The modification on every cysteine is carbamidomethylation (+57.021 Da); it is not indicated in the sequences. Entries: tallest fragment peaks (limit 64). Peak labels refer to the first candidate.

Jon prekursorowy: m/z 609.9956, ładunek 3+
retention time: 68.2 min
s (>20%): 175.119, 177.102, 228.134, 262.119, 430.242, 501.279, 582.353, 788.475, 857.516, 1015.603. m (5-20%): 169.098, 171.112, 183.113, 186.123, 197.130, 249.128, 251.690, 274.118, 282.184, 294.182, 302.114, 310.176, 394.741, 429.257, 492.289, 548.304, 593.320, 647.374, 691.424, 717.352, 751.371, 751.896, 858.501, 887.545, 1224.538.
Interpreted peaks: 175.119 y1 +R; 492.289 y4 +FGI; 691.424 y6 +AK; 788.475 y7 +P; 394.741 y7 2+; 887.545 y8 +V; 1015.603 y9 +Q; 228.134 b2 +IN; 310.176 b3-NH3; 501.279 int PAKFG
Best candidate: INVDENQQVPAKFGIR
Confidence: fairly high
Modifications: none | Chemical formula: C80H130N24O25 | Share of listed intensity explained: 39% | Source protein: Thioredoxin (trxA, Q1LLG3) | Protein positions: 59-74 | Order not fixed by the main ion series: I1-N2, V3-Q7, A11-K12, F13-I15

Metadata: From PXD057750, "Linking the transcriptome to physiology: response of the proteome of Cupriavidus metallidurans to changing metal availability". The sample derives from Cupriavidus metallidurans CH34. Sample details: medium: Tris-buffered mineral salt medium with sodium gluconate. Proteolysis: trypsin. Peptides were fragmented with HCD and the spectra were recorded on Orbitrap Exploris 480.